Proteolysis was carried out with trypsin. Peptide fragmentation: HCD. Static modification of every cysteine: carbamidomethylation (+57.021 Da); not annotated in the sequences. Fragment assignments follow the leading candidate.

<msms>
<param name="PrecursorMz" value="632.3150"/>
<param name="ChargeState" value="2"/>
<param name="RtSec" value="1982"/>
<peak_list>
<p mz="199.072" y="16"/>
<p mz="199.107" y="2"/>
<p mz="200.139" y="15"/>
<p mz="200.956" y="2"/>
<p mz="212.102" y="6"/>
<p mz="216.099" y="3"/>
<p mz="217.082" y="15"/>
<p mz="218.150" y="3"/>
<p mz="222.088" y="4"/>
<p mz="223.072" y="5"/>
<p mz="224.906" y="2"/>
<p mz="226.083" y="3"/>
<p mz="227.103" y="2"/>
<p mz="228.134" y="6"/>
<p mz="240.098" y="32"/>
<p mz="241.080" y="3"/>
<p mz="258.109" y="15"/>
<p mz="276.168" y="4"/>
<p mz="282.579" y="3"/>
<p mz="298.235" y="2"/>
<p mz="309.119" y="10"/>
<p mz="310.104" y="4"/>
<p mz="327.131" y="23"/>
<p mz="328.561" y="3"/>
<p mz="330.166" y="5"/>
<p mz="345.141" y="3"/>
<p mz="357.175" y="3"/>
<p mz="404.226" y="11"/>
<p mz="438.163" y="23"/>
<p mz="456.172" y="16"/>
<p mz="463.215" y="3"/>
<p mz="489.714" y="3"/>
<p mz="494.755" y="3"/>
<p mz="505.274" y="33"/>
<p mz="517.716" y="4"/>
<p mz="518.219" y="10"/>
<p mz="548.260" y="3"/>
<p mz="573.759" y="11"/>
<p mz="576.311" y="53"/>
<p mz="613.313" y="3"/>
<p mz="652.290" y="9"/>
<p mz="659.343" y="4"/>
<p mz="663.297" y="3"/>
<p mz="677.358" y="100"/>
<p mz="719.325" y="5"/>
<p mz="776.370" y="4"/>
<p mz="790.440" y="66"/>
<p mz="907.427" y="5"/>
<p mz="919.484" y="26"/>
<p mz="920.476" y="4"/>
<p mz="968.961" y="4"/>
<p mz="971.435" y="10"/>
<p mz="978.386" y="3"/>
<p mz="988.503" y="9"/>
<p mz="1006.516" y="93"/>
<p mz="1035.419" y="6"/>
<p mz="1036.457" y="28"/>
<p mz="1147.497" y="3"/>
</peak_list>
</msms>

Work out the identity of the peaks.
y2 276.168
y3 404.226
y4 505.274
y5 576.311
y6 677.358
y7 790.440
y8 919.484
y9 1006.516
b2 258.109
b3 345.141
y6-H2O 659.343
y9-H2O 988.503
y9-H2O²⁺ 494.755
b2-H2O 240.098
b2-NH3 241.080
b3-H2O 327.131
b4-H2O 456.172
b9-NH3 971.435
internal-SQ[Deamidated]-H2O 199.072
internal-QS 216.099
internal-SQ[Deamidated] 217.082
internal-SQ[Deamidated]L 330.166

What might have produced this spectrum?
EQSQ[Deamidated]LTATQTR
Chance of being right: 0.99
Could also be: none

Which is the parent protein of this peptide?
Pre-mRNA-processing-splicing factor 8 (PRPF8, Q6P2Q9), residues 2035 to 2045.